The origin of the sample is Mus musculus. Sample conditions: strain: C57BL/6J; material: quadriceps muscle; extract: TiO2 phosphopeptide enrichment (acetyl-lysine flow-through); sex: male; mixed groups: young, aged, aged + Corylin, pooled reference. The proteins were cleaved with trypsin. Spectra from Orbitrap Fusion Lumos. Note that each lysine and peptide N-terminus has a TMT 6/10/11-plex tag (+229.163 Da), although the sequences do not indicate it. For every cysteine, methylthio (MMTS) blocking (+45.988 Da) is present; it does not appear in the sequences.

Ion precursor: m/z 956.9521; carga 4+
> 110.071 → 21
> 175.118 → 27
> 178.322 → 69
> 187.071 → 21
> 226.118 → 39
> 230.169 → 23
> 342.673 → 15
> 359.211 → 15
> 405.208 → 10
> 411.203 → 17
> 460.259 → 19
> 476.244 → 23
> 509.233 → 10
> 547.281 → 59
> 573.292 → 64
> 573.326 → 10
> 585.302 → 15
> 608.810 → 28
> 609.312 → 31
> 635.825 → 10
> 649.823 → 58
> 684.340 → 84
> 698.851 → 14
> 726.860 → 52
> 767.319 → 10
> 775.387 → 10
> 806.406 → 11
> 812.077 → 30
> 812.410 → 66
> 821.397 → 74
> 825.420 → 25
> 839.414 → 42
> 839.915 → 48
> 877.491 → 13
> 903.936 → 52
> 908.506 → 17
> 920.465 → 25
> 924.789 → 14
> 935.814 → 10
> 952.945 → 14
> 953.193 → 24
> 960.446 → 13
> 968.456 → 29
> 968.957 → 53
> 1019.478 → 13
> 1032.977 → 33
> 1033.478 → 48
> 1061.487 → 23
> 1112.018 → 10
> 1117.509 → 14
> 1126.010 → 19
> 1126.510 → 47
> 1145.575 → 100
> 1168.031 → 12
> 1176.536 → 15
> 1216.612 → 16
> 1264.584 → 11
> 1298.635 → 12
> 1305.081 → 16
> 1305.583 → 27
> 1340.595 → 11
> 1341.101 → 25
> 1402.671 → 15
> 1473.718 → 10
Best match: Q[Deamidated]TPERPTEEPGPQEEEGETAGEAPQVHHAATER (prob. 99%)
Formula: C156[13C]4H247N46[15N]O62 | Precursor mass error: +1.8 ppm | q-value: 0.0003 | Species: Mus musculus | Neutral mass: 3823.779 Da | Stretches of unproven order: P3-E8, P10-G11, G21-E22, P24-Q25, T31-E32
Labelled peaks:
m/z 1145.575: y10
m/z 684.340: y6
m/z 821.397: y7
m/z 573.292: y10^2
m/z 547.281: y5
m/z 649.823: b9^2
m/z 968.957: b15^2 isotope
m/z 903.936: b14^2
m/z 726.860: b11^2
m/z 1033.478: b16^2 isotope
m/z 839.915: b13^2 isotope
m/z 1126.510: b18^2 isotope
m/z 839.414: b13^2
m/z 226.118: int PQ
m/z 1032.977: b16^2
m/z 609.312: y11^2 isotope
m/z 968.456: b15^2
m/z 608.810: y11^2
m/z 1305.583: b22^2 isotope
m/z 175.118: y1
m/z 920.465: y8
m/z 1341.101: b23^2 isotope
m/z 825.420: b5-NH3
m/z 1061.487: b17^2
m/z 230.169: intact tag
m/z 476.244: y4
m/z 187.071: int EG
m/z 110.071: immonium H
m/z 460.259: b2
m/z 1126.010: b18^2
m/z 411.203: y7^2
m/z 1216.612: y11
m/z 1305.081: b22^2
m/z 342.673: y6^2
m/z 1402.671: y13
m/z 359.211: b1
m/z 1176.536: b19^2
m/z 585.302: b8^2
m/z 1298.635: b9
m/z 1340.595: b23^2
m/z 1473.718: y14
m/z 509.233: int PGPQE
m/z 775.387: b12^2
m/z 405.208: y3